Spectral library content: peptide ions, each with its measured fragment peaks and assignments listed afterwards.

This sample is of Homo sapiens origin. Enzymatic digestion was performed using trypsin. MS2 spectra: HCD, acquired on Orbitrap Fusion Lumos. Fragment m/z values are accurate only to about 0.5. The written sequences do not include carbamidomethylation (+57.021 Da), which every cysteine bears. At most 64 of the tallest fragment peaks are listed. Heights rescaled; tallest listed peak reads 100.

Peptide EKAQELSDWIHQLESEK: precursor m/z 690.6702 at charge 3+
159.3 27 immonium W
175.3 59
176.3 28
187.4 25
200.4 21
215.4 20
222.4 14
240.4 76 b2-H2O
241.3 18
258.4 24 b2
287.4 15
293.4 12
301.4 12 a3
311.4 18 b3-H2O
329.4 45 b3
363.4 34 y3
402.4 14
423.4 12
424.4 13
436.1 46 y7++
441.4 16
442.3 23
458.5 21
459.5 37
460.5 13
492.5 26 y4 or y8++
516.6 13
585.5 11 y9++
586.3 13
605.5 27 y5
611.5 12
645.5 11
646.6 100
647.7 70
648.6 12
655.6 21
656.6 28
672.4 23
673.5 86
674.7 42
679.4 13
685.5 81
686.8 20 y11++
687.6 12
716.5 18 y6-NH3
724.5 15
733.5 39 y6
734.4 17 y6 M+1
742.6 16
743.5 21
807.7 26 y13++
846.5 19
863.1 35
870.5 79 y7
871.5 48 y7 M+1
872.5 13
889.7 11
901.5 12 b8
907.3 55 y15++
908.1 19
983.6 23 y8
1169.7 14 y9
1371.7 19 y11
1372.7 15 y11 M+1
Certainty: 90%